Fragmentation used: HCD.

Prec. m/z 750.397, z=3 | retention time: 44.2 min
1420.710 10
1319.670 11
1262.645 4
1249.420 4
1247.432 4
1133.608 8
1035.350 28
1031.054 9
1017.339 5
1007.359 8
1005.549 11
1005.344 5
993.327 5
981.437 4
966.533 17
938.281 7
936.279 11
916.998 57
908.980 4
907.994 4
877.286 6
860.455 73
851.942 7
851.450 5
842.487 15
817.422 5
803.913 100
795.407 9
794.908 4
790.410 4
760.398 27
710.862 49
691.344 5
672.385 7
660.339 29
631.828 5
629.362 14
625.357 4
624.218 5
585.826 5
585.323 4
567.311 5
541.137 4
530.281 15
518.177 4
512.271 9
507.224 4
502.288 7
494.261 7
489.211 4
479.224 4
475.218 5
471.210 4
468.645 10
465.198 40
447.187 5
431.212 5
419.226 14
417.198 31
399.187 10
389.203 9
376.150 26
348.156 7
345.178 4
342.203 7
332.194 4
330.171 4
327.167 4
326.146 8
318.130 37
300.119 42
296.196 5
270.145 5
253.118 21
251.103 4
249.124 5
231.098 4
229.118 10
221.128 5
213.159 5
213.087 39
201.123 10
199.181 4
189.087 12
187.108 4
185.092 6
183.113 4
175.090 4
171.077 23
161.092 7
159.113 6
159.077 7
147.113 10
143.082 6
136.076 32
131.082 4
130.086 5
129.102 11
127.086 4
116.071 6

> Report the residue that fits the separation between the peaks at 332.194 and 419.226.
The distance between the peaks is 87.032, which fits the residue mass of serine (S), 87.032.

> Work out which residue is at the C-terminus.
K = lysine.

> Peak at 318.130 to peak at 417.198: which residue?
The residue mass of valine (V) is 99.068, which matches the gap of 99.068.

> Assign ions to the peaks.
y1-H2O 129.102
y1-NH3 130.086
int TG-CO 131.082
immonium Y 136.076
y1 147.113
int TG 159.077
int SV-CO 159.113
a2 161.092
b2-H2O 171.077
int LS-H2O 183.113
int SV 187.108
b2 189.087
int LS 201.123
int TE-H2O 213.087
int VL 213.159
int EV 229.118
int TE 231.098
b3-H2O 300.119
b3 318.130
y3 332.194
int EVL 342.203
int SVTG 345.178
a4 389.203
b4-H2O 399.187
b4 417.198
y4 419.226
a5 502.288
b5-H2O 512.271
b5 530.281
y10^2+ 567.311
b6-H2O 625.357
y6 629.362
y11^2+ 631.828
y12^2+ 660.339
y13^2+ 710.862
y14^2+ 760.398
y15-H2O^2+ 794.908
y15-NH3^2+ 795.407
y15^2+ 803.913
y8 842.487
y16-H2O^2+ 851.450
y16-NH3^2+ 851.942
y16^2+ 860.455
y17-H2O^2+ 907.994
y17^2+ 916.998
y18^2+ 966.533
y9 1005.549
y19^2+ 1031.054
y10 1133.608
y11 1262.645
y12 1319.670
y13 1420.710

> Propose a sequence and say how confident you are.
STEVLLSVTGEQYGRPISGQK
Match confidence: 99%
Lower-ranked matches: nothing close

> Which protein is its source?
Stromal cell-derived factor 2 (SDF2, Q99470), residues 154 to 174.

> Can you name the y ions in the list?
y1, y3, y4, y6, y8, y9, y10, y11, y12, y13, y14, y15, y16, y17, y18 and y19.